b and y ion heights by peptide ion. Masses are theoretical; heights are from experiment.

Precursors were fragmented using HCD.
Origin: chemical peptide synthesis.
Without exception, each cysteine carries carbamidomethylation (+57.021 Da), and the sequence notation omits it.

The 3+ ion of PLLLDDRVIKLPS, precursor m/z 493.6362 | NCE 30
203.103 Th, 100 y2
211.144 Th, 35 b2
316.187 Th, 10 y3
324.228 Th, 10 b3
406.771 Th, 3 y7²⁺
437.312 Th, 1 b4
444.282 Th, 2 y4
461.771 Th, 2 b8²⁺
464.285 Th, 26 y8²⁺
518.313 Th, 1 b9²⁺
521.798 Th, 3 y9²⁺
552.339 Th, 7 b5
578.340 Th, 13 y10²⁺
582.361 Th, 12 b10²⁺
634.882 Th, 40 y11²⁺
638.903 Th, 11 b11²⁺
691.424 Th, 19 y12²⁺
1035.620 Th, 3 b9
1163.715 Th, 1 b10

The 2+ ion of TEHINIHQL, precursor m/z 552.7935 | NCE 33
132.102 Th, 15 y1
231.098 Th, 19 b2
260.160 Th, 25 y2
368.156 Th, 95 b3
397.219 Th, 46 y3
423.217 Th, 21 b7²⁺
437.748 Th, 100 y7²⁺
481.241 Th, 21 b4
487.246 Th, 48 b8²⁺
502.270 Th, 8 y8²⁺
510.303 Th, 10 y4
595.283 Th, 38 b5
624.346 Th, 48 y5
708.367 Th, 58 b6
737.430 Th, 40 y6
845.426 Th, 33 b7
874.489 Th, 35 y7

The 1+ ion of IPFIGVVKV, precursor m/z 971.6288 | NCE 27
246.181 Th, 9 y2
358.213 Th, 24 b3
501.340 Th, 24 y5
528.318 Th, 16 b5
614.424 Th, 20 y6
627.386 Th, 85 b6
726.455 Th, 100 b7
761.492 Th, 18 y7
854.550 Th, 61 b8
858.545 Th, 23 y8

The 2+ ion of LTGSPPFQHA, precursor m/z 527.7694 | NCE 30
215.139 Th, 55 b2
227.114 Th, 9 y2
272.160 Th, 8 b3
300.150 Th, 3 y5²⁺
348.677 Th, 30 y6²⁺
359.193 Th, 8 b4
553.298 Th, 3 b6
599.294 Th, 19 y5
696.346 Th, 100 y6
783.378 Th, 8 y7
840.400 Th, 40 y8
941.448 Th, 12 y9

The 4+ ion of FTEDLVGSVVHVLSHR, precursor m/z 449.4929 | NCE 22
249.123 Th, 2 b2
345.202 Th, 2 y9³⁺
364.209 Th, 6 y10³⁺
374.714 Th, 4 y6²⁺
397.232 Th, 3 y11³⁺
399.210 Th, 1 y3
424.248 Th, 6 y7²⁺
473.783 Th, 5 y8²⁺
493.193 Th, 9 b4
512.294 Th, 2 y4
517.299 Th, 8 y9²⁺
545.809 Th, 100 y10²⁺
595.344 Th, 8 y11²⁺
606.277 Th, 20 b5
611.362 Th, 3 y5
748.421 Th, 2 y6

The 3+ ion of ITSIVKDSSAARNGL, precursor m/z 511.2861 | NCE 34
132.102 Th, 67 y1
189.123 Th, 4 y2
215.139 Th, 36 b2
302.171 Th, 17 b3
303.166 Th, 3 y3
459.267 Th, 10 y4
501.777 Th, 6 b10²⁺
509.767 Th, 57 y10²⁺
530.305 Th, 24 y5
559.302 Th, 42 y11²⁺
601.342 Th, 29 y6
615.844 Th, 15 y12²⁺
659.360 Th, 70 y13²⁺
688.374 Th, 25 y7
700.878 Th, 18 b14²⁺
709.884 Th, 56 y14²⁺
775.406 Th, 49 y8
890.433 Th, 100 y9
1018.528 Th, 50 y10
1117.596 Th, 26 y11

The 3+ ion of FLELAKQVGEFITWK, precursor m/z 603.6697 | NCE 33
147.113 Th, 27 y1
261.160 Th, 100 b2
333.192 Th, 57 y2
347.700 Th, 3 y5²⁺
390.202 Th, 33 b3
415.742 Th, 2 b7²⁺
434.240 Th, 81 y3
490.266 Th, 1 y8²⁺
503.286 Th, 6 b4
547.324 Th, 27 y4
554.295 Th, 2 y9²⁺
558.308 Th, 2 b10²⁺
574.324 Th, 8 b5
618.343 Th, 34 y10²⁺
653.861 Th, 32 y11²⁺
694.392 Th, 34 y5
702.419 Th, 7 b6
710.403 Th, 29 y12²⁺
774.925 Th, 77 y13²⁺
823.435 Th, 15 y6
830.477 Th, 14 b7
831.467 Th, 28 y14²⁺
880.456 Th, 76 y7
929.545 Th, 3 b8
979.525 Th, 43 y8
986.567 Th, 3 b9
1107.583 Th, 34 y9
1115.609 Th, 7 b10
1235.678 Th, 10 y10
1262.678 Th, 1 b11
1306.715 Th, 6 y11

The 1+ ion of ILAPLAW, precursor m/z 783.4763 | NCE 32
205.097 Th, 18 y1
227.175 Th, 24 b2
276.134 Th, 63 y2
298.213 Th, 18 b3
389.218 Th, 7 y3
395.265 Th, 27 b4
486.271 Th, 100 y4
508.349 Th, 11 b5
557.308 Th, 18 y5

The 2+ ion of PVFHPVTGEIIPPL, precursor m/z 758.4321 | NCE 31
197.128 Th, 1 b2
229.155 Th, 25 y2
326.207 Th, 100 y3
481.256 Th, 8 b4
482.748 Th, 2 b9²⁺
677.377 Th, 3 b6
778.425 Th, 2 b7
835.446 Th, 1 b8
964.489 Th, 10 b9
1077.573 Th, 18 b10
1190.657 Th, 30 b11

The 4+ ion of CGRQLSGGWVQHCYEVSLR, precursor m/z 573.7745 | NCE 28
175.119 Th, 7 y1
251.613 Th, 13 b4²⁺
288.203 Th, 2 y2
308.155 Th, 20 b5²⁺
351.671 Th, 25 b6²⁺
374.160 Th, 3 b3
375.235 Th, 18 y3
380.182 Th, 2 b7²⁺
408.693 Th, 4 b8²⁺
463.724 Th, 5 y7²⁺
474.303 Th, 24 y4
492.907 Th, 5 y11³⁺
501.732 Th, 8 b9²⁺
502.219 Th, 34 b4
509.563 Th, 2 b13³⁺
532.253 Th, 22 y8²⁺
551.267 Th, 6 b10²⁺
559.932 Th, 2 y14³⁺
596.282 Th, 8 y9²⁺
603.346 Th, 14 y5
615.303 Th, 29 b5
645.817 Th, 60 y10²⁺
692.346 Th, 2 y17³⁺
702.335 Th, 15 b6
711.353 Th, 10 y18³⁺
738.856 Th, 24 y11²⁺
759.357 Th, 16 b7
766.409 Th, 17 y6
767.367 Th, 22 y12²⁺
795.878 Th, 100 y13²⁺
816.378 Th, 21 b8
839.394 Th, 69 y14²⁺
895.936 Th, 5 y15²⁺
909.894 Th, 3 b15²⁺
926.440 Th, 24 y7
1002.457 Th, 9 b9
1063.499 Th, 17 y8
1191.557 Th, 8 y9

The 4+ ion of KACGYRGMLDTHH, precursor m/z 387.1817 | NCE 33
147.071 Th, 4 y2²⁺
156.077 Th, 100 y1
197.595 Th, 16 y3²⁺
200.139 Th, 3 b2
246.123 Th, 2 b6³⁺
255.109 Th, 2 y4²⁺
293.136 Th, 10 y2
360.170 Th, 5 b3
368.682 Th, 5 b6²⁺
397.192 Th, 16 b7²⁺
449.529 Th, 1 y11³⁺
462.713 Th, 13 b8²⁺
509.210 Th, 14 y4
519.255 Th, 3 b9²⁺
565.264 Th, 2 y9²⁺
576.768 Th, 3 b10²⁺
593.775 Th, 5 y10²⁺
622.294 Th, 2 y5
673.790 Th, 1 y11²⁺
736.356 Th, 1 b6
793.377 Th, 3 b7

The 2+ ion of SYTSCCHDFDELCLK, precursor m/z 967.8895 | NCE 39
147.113 Th, 100 y1
251.103 Th, 73 b2
260.197 Th, 46 y2
352.150 Th, 23 b3
420.228 Th, 57 y3
533.312 Th, 19 y4
662.354 Th, 6 y5
896.303 Th, 4 b7
924.450 Th, 16 y7
1011.329 Th, 22 b8
1039.476 Th, 13 y8
1158.398 Th, 14 b9
1176.535 Th, 6 y9
1273.425 Th, 33 b10
1402.467 Th, 18 b11

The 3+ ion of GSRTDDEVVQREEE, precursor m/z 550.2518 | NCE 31
148.060 Th, 32 y1
277.103 Th, 5 y2
301.162 Th, 2 b3
345.656 Th, 3 y5²⁺
381.157 Th, 8 b7²⁺
395.190 Th, 15 y6²⁺
430.691 Th, 3 b8²⁺
480.225 Th, 2 b9²⁺
517.237 Th, 7 b5
544.254 Th, 5 b10²⁺
562.247 Th, 26 y4
622.305 Th, 9 b11²⁺
632.263 Th, 23 b6
686.826 Th, 15 b12²⁺
690.305 Th, 92 y5
751.348 Th, 17 b13²⁺
761.306 Th, 100 b7
789.374 Th, 88 y6
860.374 Th, 61 b8
888.442 Th, 8 y7
959.443 Th, 5 b9

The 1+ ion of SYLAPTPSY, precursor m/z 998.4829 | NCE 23
251.103 Th, 2 b2
364.187 Th, 12 b3
366.166 Th, 44 y3
435.224 Th, 20 b4
467.214 Th, 2 y4
532.277 Th, 3 b5
564.266 Th, 100 y5
633.324 Th, 22 b6
635.304 Th, 25 y6
730.377 Th, 1 b7
748.388 Th, 6 y7
817.409 Th, 4 b8